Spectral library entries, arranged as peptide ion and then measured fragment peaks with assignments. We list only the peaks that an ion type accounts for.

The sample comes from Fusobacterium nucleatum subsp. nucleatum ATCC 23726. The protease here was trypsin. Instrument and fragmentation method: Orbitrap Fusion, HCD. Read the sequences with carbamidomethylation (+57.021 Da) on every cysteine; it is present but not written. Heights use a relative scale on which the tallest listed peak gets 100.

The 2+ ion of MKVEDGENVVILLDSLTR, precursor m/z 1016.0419
175.119: 22 <y1>
199.181: 19 <internal IL-CO>
201.123: 17 <internal SL>
213.160: 11 <internal VI>
215.139: 12 <internal LT>
227.176: 20 <internal IL>
229.119: 16 <internal VE>
260.143: 47 <b2>
341.200: 12 <b3-H2O>
359.212: 51 <b3>
476.284: 100 <y4>
488.254: 15 <b4>
591.311: 30 <y5>
603.282: 19 <b5>
613.368: 28 <y11-NH3++>
704.396: 29 <y6>
789.347: 11 <b7>
817.480: 53 <y7>
930.565: 68 <y8>
1002.458: 13 <b9>
1029.633: 86 <y9>
1101.531: 11 <b10>
1128.701: 28 <y10>
1242.744: 49 <y11>
1371.789: 10 <y12>
1428.809: 59 <y13>
1543.837: 34 <y14>
1654.868: 10 <y15-H2O>
1672.879: 41 <y15>
1771.950: 22 <y16>
Est. probability: 99%